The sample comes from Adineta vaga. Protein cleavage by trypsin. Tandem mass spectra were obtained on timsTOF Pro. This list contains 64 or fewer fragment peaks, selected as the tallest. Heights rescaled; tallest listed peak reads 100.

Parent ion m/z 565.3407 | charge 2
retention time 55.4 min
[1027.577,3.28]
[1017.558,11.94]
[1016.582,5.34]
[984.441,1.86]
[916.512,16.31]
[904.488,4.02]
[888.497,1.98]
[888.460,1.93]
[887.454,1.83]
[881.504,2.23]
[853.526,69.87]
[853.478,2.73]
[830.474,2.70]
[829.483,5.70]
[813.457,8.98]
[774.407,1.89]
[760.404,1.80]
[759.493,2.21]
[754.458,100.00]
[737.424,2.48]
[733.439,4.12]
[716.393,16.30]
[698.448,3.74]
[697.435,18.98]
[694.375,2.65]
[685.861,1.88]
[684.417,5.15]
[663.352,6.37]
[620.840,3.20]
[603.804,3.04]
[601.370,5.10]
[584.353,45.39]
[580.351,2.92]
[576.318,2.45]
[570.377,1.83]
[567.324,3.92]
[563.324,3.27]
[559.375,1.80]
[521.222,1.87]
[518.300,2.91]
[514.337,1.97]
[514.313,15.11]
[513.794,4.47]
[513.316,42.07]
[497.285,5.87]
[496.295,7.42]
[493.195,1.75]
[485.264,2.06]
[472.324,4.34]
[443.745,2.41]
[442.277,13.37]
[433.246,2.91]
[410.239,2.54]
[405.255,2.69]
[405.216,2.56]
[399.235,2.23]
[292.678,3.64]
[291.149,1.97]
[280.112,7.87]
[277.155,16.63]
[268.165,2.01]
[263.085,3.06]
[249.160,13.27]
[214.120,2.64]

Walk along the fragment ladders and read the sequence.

The precursor at m/z 565.3407, charge 2+, has a neutral mass of 1128.667 Da.

y series, read from the C-terminus, starting from water plus a proton (19.018):
y? 513.316: +494.298 = a gap, left open
y? 584.353: +71.037 = A
y? 697.435: +113.082 = L/I
y? 754.458: +57.023 = G
y? 853.526: +99.068 = V
y? 1016.582: +163.056 = Y
From the final y ion to the full peptide (MH+): 113.09 = L/I

Start at 1.007 (a proton) and follow the b series from the N-terminus:
b2 277.155: +276.148 = a gap (could be L/I + Y, in either order)
b? 433.246: +156.091 = a gap (could be R, or G + V, in either order)

Result: LYVGLA[494.298 Da], incomplete where a mass is shown. I and L are not distinguished.

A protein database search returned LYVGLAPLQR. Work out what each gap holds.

The gap of 494.298 is PLQR, calculated 494.297.
The whole peptide comes to 1128.666 Da, against 1128.667 measured.

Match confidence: 99%
Fragment ions: a2 (249.160), b2 (277.155), y5^2 (292.678), y3-17 (399.235), internal APLQ (410.239), b4 (433.246), y4 (513.316), y5-17 (567.324), y5 (584.353), y6 (697.435), y7-17 (737.424), y7 (754.458), y8 (853.526), y9 (1016.582)